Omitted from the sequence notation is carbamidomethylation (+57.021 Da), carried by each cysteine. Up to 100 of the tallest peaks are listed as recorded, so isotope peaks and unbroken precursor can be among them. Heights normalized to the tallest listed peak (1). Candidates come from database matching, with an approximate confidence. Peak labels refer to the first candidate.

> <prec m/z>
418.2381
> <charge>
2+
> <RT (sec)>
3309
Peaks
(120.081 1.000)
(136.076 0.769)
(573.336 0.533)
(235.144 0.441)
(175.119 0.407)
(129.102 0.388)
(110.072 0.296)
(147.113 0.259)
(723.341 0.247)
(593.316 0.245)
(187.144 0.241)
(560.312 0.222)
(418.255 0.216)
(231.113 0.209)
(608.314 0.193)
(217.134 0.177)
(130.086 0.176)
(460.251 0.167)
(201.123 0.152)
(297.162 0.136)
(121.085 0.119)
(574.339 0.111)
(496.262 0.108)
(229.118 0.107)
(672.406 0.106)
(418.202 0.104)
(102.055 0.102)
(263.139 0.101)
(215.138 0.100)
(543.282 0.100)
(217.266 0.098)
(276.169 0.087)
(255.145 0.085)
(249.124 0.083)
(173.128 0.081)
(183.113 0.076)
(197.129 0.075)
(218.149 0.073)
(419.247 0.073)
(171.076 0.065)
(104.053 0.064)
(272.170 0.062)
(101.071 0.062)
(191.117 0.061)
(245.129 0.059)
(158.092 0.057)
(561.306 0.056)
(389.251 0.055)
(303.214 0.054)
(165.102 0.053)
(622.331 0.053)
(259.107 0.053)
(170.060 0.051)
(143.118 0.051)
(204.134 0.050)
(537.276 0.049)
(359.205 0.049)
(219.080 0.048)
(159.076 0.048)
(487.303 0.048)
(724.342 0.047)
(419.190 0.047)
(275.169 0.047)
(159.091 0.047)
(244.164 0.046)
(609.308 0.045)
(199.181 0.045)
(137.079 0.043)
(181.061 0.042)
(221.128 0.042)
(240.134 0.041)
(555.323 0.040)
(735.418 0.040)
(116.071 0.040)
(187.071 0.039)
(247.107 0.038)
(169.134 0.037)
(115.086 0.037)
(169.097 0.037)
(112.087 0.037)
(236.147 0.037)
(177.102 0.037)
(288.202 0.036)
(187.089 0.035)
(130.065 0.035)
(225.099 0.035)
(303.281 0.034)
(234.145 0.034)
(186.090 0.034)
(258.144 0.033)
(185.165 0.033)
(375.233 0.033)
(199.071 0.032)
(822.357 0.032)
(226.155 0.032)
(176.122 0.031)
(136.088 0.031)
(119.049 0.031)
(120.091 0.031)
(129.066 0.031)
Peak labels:
112.087,immonium R-NH3
136.076,immonium Y
137.079,immonium Y M+1
158.092,y1-NH3+
175.119,y1+
176.122,y1+ M+1
235.144,a2+
236.147,a2+ M+1
245.129,b2-H2O+
255.145,y2-NH3+
263.139,b2+
272.170,y2+
359.205,y3+
460.251,y4+
555.323,y5-H2O+
573.336,y5+
574.339,y5+ M+1
672.406,y6+
Likeliest peptide: YVLTSPR
Confidence in the match: 0.99
Mods: none | Elemental formula: C38H62N10O11 | Precursor error: +2.0 ppm | Share of listed intensity explained: 29% | Bond coverage: 6 of 6 | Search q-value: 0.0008 | Species: Homo sapiens | Neutral mass: 834.462 Da | Residues the ladder does not order: none

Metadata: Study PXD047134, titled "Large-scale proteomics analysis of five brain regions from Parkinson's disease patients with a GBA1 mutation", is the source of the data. Sample species: Homo sapiens. Non-targeted proteomics of post-mortem brain tissue from Parkinson's disease patients with a GBA1 mutation, idiopathic Parkinson's disease patients and matched controls. The study asks how protein levels and pathways differ between these groups across five brain regions. Experimental condition: material: brain tissue; clinical group: idiopathic Parkinson's disease. Digested with trypsin. Instrument: Q Exactive HF, HCD.